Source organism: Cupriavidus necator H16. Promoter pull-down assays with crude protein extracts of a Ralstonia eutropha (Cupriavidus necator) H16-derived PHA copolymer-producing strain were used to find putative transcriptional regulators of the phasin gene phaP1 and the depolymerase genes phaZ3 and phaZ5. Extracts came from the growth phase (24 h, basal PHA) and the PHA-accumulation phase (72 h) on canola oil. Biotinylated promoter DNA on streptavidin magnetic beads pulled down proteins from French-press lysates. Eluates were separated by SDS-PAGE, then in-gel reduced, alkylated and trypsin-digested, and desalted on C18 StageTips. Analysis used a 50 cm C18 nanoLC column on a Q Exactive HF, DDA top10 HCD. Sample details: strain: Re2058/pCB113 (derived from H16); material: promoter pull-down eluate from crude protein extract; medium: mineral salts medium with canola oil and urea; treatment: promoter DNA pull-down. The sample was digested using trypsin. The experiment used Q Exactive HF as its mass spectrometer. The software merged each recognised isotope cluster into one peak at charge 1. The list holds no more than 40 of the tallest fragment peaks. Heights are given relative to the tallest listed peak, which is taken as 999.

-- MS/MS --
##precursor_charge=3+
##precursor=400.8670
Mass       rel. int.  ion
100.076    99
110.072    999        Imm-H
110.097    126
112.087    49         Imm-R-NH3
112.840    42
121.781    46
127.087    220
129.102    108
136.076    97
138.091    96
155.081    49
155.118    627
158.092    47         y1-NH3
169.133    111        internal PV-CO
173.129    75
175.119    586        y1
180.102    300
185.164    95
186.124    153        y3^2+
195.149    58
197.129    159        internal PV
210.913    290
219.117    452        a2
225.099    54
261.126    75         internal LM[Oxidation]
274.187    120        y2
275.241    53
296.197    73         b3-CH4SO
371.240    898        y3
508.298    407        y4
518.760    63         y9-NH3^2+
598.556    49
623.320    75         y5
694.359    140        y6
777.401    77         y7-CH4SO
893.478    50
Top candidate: M[Oxidation]VLM[Oxidation]ADHPVR
P(correct): 0.99
Share of listed intensity explained: 64%
Bonds covered: 6 of 9
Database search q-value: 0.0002
From protein: Nitrous-oxide reductase (nosZ, Q59105)
Protein positions: 497-506
Taxon: Cupriavidus necator